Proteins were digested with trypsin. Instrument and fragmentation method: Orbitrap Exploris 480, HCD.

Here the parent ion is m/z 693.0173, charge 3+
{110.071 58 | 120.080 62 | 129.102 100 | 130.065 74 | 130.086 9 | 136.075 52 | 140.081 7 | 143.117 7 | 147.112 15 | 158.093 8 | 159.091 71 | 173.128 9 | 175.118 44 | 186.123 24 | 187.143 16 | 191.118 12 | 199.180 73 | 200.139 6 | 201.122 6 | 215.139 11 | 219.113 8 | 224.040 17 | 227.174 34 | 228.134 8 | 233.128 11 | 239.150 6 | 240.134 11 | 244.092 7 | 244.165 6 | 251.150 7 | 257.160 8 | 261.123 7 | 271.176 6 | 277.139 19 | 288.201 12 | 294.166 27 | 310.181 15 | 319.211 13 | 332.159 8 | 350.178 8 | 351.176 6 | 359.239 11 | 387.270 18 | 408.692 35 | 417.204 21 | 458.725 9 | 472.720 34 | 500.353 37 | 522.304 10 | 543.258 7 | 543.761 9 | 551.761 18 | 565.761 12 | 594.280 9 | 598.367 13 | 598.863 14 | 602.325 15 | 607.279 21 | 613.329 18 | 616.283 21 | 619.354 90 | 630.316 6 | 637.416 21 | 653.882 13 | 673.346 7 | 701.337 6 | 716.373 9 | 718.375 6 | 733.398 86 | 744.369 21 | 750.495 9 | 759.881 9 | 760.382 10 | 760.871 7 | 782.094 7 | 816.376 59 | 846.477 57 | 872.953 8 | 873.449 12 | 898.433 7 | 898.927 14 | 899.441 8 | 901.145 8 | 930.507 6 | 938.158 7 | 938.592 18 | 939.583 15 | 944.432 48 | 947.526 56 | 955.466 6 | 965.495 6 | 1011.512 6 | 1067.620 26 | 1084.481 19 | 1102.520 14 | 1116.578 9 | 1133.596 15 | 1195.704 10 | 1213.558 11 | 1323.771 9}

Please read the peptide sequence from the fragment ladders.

The precursor ion at m/z 693.0173 carries charge 3+, so its neutral mass is 2076.030 Da.

Reading from the C-terminal end, the y series starts at water plus a proton (19.018):
y1 175.118: +156.100 = R
y2 288.201: +113.083 = L/I
y3 359.239: +71.038 = A
y4 522.304: +163.065 = Y
y5 619.354: +97.050 = P
y6 733.398: +114.044 = N
y7 846.477: +113.079 = L/I
y8 947.526: +101.049 = T
y9 1133.596: +186.070 = W
Delta (MH+ - last y): 943.44 = residues left unassigned

b series, read from the N-terminus, beginning at a proton (1.007):
b2 294.166: +293.159 = possibly H + R
b 816.376: +522.210 = residues left unassigned
b 944.432: +128.056 = Q

The steps fix (293.159 Da)(522.210 Da)QWTLNPYALR, where a mass stands for residues that they leave open. Any L could be I.

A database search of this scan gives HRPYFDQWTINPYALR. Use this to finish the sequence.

293.159 = HR (calculated 293.160)
522.210 = PYFD (calculated 522.211)
Peptide mass: 2076.033 Da (calculated).

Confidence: secure
Assignments:
ion	m/z
imm. H	110.07
imm. F	120.08
imm. Y	136.08
y(1)-NH3	158.09
imm. W	159.09
y(1)	175.12
int(TI-CO)	187.14
int(IN-CO)	200.14
int(TI)	215.14
int(IN)	228.13
int(PY-CO)	233.13
int(DQ)	244.09
int(PY)	261.12
y(2)-NH3	271.18
b(2)-NH3	277.14
y(2)	288.20
b(2)	294.17
y(5)^2	310.18
int(PYA)	332.16
b(5)^2	351.18
y(3)	359.24
b(6)^2	408.69
b(7)^2	472.72
y(4)	522.30
b(8)^2	565.76
y(5)-NH3	602.33
b(9)-H2O^2	607.28
b(9)^2	616.28
y(5)	619.35
y(6)-NH3	716.37
y(6)	733.40
b(6)	816.38
y(7)	846.48
y(8)-NH3	930.51
b(7)	944.43
y(8)	947.53
y(9)-NH3	1116.58
y(9)	1133.60
b(9)-H2O	1213.56